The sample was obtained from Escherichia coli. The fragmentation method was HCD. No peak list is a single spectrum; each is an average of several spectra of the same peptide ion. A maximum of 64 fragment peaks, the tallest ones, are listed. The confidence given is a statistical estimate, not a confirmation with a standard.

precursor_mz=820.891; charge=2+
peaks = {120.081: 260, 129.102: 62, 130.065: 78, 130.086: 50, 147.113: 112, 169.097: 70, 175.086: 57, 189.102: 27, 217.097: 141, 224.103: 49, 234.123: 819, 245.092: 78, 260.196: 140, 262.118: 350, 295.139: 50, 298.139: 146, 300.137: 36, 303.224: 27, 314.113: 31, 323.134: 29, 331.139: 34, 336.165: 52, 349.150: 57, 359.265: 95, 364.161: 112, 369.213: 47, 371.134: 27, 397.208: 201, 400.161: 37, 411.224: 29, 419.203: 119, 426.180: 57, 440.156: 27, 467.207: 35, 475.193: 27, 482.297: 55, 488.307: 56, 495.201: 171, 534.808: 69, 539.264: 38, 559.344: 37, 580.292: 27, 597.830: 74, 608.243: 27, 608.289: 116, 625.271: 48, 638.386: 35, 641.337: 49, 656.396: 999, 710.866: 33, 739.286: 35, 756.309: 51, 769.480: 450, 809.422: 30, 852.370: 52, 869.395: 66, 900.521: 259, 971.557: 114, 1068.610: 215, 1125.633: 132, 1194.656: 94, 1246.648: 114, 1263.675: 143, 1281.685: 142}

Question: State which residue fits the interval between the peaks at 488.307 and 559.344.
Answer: For a gap of 71.037, the match is alanine (A), with residue mass 71.037.

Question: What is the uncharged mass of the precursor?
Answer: Subtract 1.00728 from the m/z and multiply the result by 2: 1639.767 Da.

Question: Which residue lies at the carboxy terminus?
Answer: Lysine, symbol K.

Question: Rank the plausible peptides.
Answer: NFSS[+79.9663]GPAMLPAEVLK (confidence 99%)

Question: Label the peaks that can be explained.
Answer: {"imm(F)": 120.081, "y1-H2O+": 129.102, "y1-NH3+": 130.086, "y1+": 147.113, "int. PA": 169.097, "a2+": 234.123, "b2-NH3+": 245.092, "y2+": 260.196, "b2+": 262.118, "int. PAE": 298.139, "int. PAM": 300.137, "b3-H2O+": 331.139, "b3+": 349.150, "y3+": 359.265, "int. PAEV": 397.208, "int. LPAE": 411.224, "b5-H3PO4+": 475.193, "y4+": 488.307, "y10++": 534.808, "y5+": 559.344, "y12-H3PO4++": 597.830, "y6-H2O+": 638.386, "y6+": 656.396, "y7+": 769.480, "y8+": 900.521, "y9+": 971.557, "y10+": 1068.610, "y11+": 1125.633, "y12-H3PO4+": 1194.656, "y13-H3PO4+": 1281.685}

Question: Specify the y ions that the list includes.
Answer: y1, y2, y3, y4, y5, y6, y7, y8, y9, y10 and y11.

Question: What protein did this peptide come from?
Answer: Phosphoserine aminotransferase (serC, P23721), residues 6 to 20.